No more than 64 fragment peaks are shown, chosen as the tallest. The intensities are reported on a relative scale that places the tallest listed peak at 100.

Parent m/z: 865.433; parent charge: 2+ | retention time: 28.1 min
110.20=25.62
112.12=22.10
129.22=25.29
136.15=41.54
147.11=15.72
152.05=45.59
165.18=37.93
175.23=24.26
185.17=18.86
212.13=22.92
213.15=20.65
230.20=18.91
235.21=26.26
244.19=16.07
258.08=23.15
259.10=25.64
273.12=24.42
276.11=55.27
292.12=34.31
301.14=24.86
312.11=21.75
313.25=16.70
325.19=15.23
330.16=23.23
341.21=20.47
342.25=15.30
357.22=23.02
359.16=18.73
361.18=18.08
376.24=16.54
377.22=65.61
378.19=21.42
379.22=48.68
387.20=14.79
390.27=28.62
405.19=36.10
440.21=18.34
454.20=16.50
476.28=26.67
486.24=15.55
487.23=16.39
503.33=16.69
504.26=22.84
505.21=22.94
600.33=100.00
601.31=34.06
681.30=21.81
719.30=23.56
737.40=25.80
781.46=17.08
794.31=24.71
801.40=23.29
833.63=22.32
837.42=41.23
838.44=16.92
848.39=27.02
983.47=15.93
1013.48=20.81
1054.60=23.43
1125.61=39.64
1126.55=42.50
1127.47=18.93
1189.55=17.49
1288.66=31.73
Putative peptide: M(ox)QTQVLFEHPLNEK (confidence 0.98)
Mods: oxidation on M1
Elemental formula: C76H120N20O24S
Monoisotopic mass: 1728.8505 Da
Share of listed intensity explained: 37%
Protein match: Cell division protein ZapD (zapD, Q8X988)
Position in protein: 1-14
Precursor neutral mass: 1728.851 Da
Order not shown by the fragments: M1-T3, F7-E8, N12-E13
Peak annotations:
110.20=25.62 [imm(H)]
112.12=22.10 [unknown]
129.22=25.29 [unknown]
136.15=41.54 [unknown]
147.11=15.72 [y1]
152.05=45.59 [unknown]
165.18=37.93 [unknown]
175.23=24.26 [unknown]
185.17=18.86 [unknown]
212.13=22.92 [unknown]
213.15=20.65 [unknown]
230.20=18.91 [unknown]
235.21=26.26 [unknown]
244.19=16.07 [unknown]
258.08=23.15 [b2-H2O]
259.10=25.64 [b2-NH3 or y2-NH3]
273.12=24.42 [unknown]
276.11=55.27 [y2 or b2]
292.12=34.31 [unknown]
301.14=24.86 [unknown]
312.11=21.75 [unknown]
313.25=16.70 [unknown]
325.19=15.23 [unknown]
330.16=23.23 [unknown]
341.21=20.47 [unknown]
342.25=15.30 [unknown]
357.22=23.02 [unknown]
359.16=18.73 [b3-H2O]
361.18=18.08 [unknown]
376.24=16.54 [unknown]
377.22=65.61 [b3]
378.19=21.42 [b3 iso1]
379.22=48.68 [unknown]
387.20=14.79 [unknown]
390.27=28.62 [y3]
405.19=36.10 [unknown]
440.21=18.34 [unknown]
454.20=16.50 [unknown]
476.28=26.67 [unknown]
486.24=15.55 [y4-NH3]
487.23=16.39 [b4-H2O]
503.33=16.69 [y4]
504.26=22.84 [unknown]
505.21=22.94 [b4]
600.33=100.00 [y5]
601.31=34.06 [y5 iso1]
681.30=21.81 [unknown]
719.30=23.56 [unknown]
737.40=25.80 [y6]
781.46=17.08 [unknown]
794.31=24.71 [unknown]
801.40=23.29 [unknown]
833.63=22.32 [unknown]
837.42=41.23 [unknown]
838.44=16.92 [unknown]
848.39=27.02 [y7-H2O]
983.47=15.93 [unknown]
1013.48=20.81 [y8]
1054.60=23.43 [unknown]
1125.61=39.64 [unknown]
1126.55=42.50 [y9]
1127.47=18.93 [y9 iso1]
1189.55=17.49 [unknown]
1288.66=31.73 [unknown]

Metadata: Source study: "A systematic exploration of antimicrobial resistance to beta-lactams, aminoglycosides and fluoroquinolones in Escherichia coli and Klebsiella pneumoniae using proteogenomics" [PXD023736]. The biological material was derived from Escherichia coli. Sample conditions: material: cell pellet; medium: Mueller-Hinton II broth; time: overnight culture. Enzyme: trypsin. Precursors were fragmented using HCD; instrument: Orbitrap Fusion Lumos. The fragment scans are low resolution (about ±0.5 m/z).